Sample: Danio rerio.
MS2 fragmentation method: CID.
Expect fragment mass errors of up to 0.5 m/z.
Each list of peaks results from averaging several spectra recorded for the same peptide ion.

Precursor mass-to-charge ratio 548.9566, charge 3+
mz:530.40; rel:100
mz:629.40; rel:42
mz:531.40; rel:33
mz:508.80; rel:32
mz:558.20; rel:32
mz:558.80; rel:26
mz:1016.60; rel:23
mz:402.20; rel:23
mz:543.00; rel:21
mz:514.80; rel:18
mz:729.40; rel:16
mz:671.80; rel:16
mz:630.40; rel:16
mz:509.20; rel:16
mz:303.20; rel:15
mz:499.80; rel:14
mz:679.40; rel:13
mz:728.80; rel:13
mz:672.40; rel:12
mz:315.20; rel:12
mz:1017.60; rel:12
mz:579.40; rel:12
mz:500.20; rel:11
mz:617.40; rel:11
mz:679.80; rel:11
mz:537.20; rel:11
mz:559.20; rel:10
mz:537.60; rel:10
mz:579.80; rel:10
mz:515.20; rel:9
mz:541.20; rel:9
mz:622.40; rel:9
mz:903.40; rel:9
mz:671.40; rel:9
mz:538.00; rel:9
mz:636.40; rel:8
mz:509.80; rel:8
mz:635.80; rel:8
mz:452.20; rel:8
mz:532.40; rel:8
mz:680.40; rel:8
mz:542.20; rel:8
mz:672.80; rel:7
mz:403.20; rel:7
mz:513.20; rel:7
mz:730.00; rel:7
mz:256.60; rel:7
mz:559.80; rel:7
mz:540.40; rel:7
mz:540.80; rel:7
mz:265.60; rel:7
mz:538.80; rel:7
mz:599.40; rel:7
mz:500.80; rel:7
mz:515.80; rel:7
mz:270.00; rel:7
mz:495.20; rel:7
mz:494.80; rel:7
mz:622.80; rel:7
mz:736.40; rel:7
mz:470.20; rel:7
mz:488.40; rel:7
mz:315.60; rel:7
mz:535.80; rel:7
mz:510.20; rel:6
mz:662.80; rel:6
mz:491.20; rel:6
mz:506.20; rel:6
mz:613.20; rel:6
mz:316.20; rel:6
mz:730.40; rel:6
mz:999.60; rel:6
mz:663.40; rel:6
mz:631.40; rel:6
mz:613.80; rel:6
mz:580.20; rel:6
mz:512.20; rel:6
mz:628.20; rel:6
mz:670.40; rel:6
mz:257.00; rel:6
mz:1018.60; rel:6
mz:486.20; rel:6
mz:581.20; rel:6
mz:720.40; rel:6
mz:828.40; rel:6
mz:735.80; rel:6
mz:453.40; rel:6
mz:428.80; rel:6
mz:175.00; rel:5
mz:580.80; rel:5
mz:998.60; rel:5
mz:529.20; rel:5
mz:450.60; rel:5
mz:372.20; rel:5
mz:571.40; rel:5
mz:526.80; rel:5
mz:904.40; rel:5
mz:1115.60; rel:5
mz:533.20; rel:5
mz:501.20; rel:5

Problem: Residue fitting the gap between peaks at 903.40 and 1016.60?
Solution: The distance between the peaks is 113.20, which fits the residue mass of leucine or isoleucine (L/I), 113.08.

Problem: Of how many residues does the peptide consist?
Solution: 15 residues in total.

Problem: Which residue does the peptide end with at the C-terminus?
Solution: Arginine, written R.

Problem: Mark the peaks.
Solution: y2 = 303.20 | y3 = 402.20 | y4 = 530.40 | y5 = 629.40 | y5^2 = 315.20 | y7^2 = 428.80 | y9^2 = 514.80 | y10^2 = 579.40 | y12^2 = 679.40 | y13^2 = 728.80 | b5 = 488.40 | b6 = 617.40 | b9 = 903.40 | b10 = 1016.60 | b10^2 = 508.80 | b11 = 1115.60 | b11^2 = 558.20 | b12^2 = 622.40 | b13^2 = 671.80 | b6-18 = 599.40 | b10-18^2 = 499.80 | prec-18^3 = 543.00 | y3+i = 403.20 | y4+i = 531.40 | y5+i = 630.40 | b9+i = 904.40 | b10+i = 1017.60

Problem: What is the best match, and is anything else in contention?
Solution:
1) STVSLEGDNLVQVQR [99%]

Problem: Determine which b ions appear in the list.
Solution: b5, b6, b9, b10, b11, b12 and b13.

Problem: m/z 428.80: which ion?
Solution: The annotation at m/z 428.80 is y7^2, which stands for the last 7 residues (NLVQVQR), charge 2+.